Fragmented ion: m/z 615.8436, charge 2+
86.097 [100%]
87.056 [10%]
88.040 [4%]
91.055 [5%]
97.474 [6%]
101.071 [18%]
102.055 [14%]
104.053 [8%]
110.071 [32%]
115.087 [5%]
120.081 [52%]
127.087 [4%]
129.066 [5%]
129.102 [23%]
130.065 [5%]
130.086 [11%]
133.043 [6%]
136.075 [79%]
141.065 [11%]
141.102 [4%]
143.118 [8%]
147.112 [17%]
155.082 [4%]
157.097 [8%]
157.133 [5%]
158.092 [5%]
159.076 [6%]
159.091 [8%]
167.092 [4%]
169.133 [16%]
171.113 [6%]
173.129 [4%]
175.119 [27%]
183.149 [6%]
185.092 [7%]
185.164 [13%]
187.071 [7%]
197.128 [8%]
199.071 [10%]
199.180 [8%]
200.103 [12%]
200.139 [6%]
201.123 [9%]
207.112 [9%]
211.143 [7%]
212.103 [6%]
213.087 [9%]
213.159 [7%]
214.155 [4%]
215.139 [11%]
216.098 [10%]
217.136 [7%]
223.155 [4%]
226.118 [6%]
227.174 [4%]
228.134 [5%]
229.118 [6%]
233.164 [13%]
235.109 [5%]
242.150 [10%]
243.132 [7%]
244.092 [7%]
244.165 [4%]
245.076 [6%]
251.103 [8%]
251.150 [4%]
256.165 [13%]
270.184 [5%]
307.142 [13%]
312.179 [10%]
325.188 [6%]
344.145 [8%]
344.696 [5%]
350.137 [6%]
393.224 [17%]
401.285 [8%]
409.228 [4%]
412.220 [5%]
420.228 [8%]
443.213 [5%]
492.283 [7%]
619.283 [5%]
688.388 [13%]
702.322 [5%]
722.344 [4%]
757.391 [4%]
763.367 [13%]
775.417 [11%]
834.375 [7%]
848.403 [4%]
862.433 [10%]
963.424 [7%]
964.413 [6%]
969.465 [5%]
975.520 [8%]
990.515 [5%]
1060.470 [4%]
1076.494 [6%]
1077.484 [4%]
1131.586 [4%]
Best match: VGVLVDEVIC(cam)K - 0.99
Modifications: carbamidomethylation on C10
Monoisotopic mass: 1229.6690 Da
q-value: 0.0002
Taxon: Mus musculus
Observed mass: 1229.673 Da
Order not fixed by the main ion series: V1-G2, D6-V8
Annotation:
m/z 147.11: y1
m/z 307.14: y2
m/z 420.23: y3
m/z 763.37: y6
m/z 862.43: y7
m/z 975.52: y8
m/z 157.10: b2
m/z 256.17: b3
m/z 130.09: y1-NH3
m/z 129.10: a2
m/z 344.15: internal VDE
m/z 443.21: internal VDEV
m/z 86.10: L/I immonium
m/z 88.04: D immonium
m/z 102.06: E immonium
m/z 133.04: C(cam) immonium

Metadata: Organism of origin: Mus musculus. The sample: genotype: wild type. Digest: trypsin. Acquisition details: instrument Q Exactive Plus, fragmentation HCD.